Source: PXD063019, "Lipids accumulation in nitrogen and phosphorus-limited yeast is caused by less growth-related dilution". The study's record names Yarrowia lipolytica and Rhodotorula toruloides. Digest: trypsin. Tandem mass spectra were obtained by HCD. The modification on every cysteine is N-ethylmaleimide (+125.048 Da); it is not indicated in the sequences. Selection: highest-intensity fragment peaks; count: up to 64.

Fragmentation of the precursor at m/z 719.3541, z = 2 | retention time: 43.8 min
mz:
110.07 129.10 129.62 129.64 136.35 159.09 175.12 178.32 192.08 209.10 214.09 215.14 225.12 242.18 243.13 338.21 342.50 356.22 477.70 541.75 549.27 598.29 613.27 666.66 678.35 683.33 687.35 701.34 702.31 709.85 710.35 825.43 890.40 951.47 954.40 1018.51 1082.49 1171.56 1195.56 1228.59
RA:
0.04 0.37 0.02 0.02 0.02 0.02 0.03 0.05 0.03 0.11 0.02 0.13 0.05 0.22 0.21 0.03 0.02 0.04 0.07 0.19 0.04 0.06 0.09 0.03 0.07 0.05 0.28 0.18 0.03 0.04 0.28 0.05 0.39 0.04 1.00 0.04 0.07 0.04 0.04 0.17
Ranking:
1) EILKPEDFGM(+15.99)SR (fairly high)
PTMs: oxidation on M10 | Molecular formula: C62H100N16O21S | Monoisotopic mass: 1436.6970 Da | Precursor mass error: -2.3 ppm | Intensity explained: 70% | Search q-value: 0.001 | Neutral mass: 1436.694 Da
Matched peaks:
175.12	y1
613.27	y5
954.40	y8
477.70	y8^2
1082.49	y9
541.75	y9^2
1195.56	y10
598.29	y10^2
243.13	b2
356.22	b3
825.43	b7
549.27	y5-CH4SO
890.40	y8-CH4SO
225.12	b2-H2O
338.21	b3-H2O
215.14	a2
687.35	prec-CH4SO^2
710.35	prec-H2O^2
242.18	int LK